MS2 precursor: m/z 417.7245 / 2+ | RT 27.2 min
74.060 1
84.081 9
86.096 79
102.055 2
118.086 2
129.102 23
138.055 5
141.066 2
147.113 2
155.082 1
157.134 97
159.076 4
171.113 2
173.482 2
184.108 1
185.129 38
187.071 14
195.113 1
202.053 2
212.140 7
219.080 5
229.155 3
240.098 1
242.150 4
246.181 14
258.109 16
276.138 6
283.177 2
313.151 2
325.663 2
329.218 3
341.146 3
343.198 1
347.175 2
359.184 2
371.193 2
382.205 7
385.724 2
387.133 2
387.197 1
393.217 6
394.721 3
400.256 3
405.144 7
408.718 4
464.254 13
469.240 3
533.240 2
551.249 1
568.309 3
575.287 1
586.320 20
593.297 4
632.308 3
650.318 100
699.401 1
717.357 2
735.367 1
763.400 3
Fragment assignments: 84.081 -> imm K-NH3, 86.096 -> imm L/I, 102.055 -> imm E, 118.086 -> y1, 157.134 -> a2, 159.076 -> internal GE-CO, 171.113 -> internal LG, 185.129 -> b2, 187.071 -> internal GE, 219.080 -> internal AM(ox), 229.155 -> y2-NH3, 240.098 -> internal GEA-H2O, 242.150 -> b3, 246.181 -> y2, 258.109 -> internal GEA, 276.138 -> internal M(ox)K, 325.663 -> y6++, 329.218 -> y3-CH4SO, 343.198 -> a4, 347.175 -> internal AM(ox)K, 359.184 -> b7++, 371.193 -> b4, 382.205 -> y7++, 385.724 -> p-CH4SO++, 393.217 -> y3, 400.256 -> y4-CH4SO, 405.144 -> internal GEAM(ox), 408.718 -> p-H2O++, 464.254 -> y4, 575.287 -> y5-H2O, 586.320 -> y6-CH4SO, 593.297 -> y5, 632.308 -> y6-H2O, 650.318 -> y6, 699.401 -> y7-CH4SO, 717.357 -> b7, 763.400 -> y7
Leading candidate: ALGEAM(ox)KV
How sure: 0.99
Modifications: oxidation on M6 | Monoisotopic mass: 833.4317 Da | Intensity explained: 87% | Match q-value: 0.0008 | From protein: Tetratricopeptide repeat protein 28 (TTC28, Q96AY4) | Species: Homo sapiens | Measured neutral mass: 833.434 Da | Order not fixed by the main ion series: none

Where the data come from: Derived from Homo sapiens. Sample details: run type: fraction series; strain: SK-N-MC expressing HLA-A*02:01; material: cells; health: Ewing sarcoma; treatment: interferon gamma; dose: 100 IU/mL; time: 24 h; extract: HLA class I peptides (bb7.2 immunoprecipitation); fraction: 6. Which protease was used? None; the peptides were measured undigested. Data were collected with HCD fragmentation on Orbitrap Fusion.